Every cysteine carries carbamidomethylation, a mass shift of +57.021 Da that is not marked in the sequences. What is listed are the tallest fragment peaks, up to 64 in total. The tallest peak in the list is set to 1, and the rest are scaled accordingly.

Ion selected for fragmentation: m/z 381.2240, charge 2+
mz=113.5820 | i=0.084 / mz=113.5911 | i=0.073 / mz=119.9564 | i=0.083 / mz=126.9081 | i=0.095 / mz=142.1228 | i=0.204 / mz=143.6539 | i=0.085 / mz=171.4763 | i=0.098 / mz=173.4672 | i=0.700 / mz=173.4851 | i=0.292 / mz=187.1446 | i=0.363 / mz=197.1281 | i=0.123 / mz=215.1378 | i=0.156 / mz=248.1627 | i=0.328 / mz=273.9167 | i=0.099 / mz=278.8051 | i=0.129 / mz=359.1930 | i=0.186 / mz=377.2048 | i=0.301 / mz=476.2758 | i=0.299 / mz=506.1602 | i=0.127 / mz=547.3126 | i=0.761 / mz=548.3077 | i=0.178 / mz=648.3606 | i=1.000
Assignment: LTAVETK (confident)
Mods: none; Precursor mass error: +0.5 ppm; Backbone bonds with an ion: 5 of 6; From protein: Ran GTPase binding protein Sbp1 (sbp1, B6K2Q4); Protein's organism: Schizosaccharomyces japonicus; Measured neutral mass: 760.433 Da
Ions assigned: [(648.3606, "y6"), (547.3126, "y5"), (187.1446, "a2"), (248.1627, "y2"), (377.2048, "y3"), (476.2758, "y4"), (359.1930, "y3-H2O"), (215.1378, "b2"), (197.1281, "b2-H2O")]

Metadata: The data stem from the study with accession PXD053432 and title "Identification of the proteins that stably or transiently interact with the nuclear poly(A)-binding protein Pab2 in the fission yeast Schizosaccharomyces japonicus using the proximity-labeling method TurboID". Sample origin: Schizosaccharomyces japonicus. The sample: material: vegetative cells; genotype: parental strain (untagged); treatment: no bait (parental control); extract: streptavidin enrichment of biotinylated proteins. Protease for the digest: trypsin. The spectra come from Orbitrap Fusion, and fragmentation was by HCD.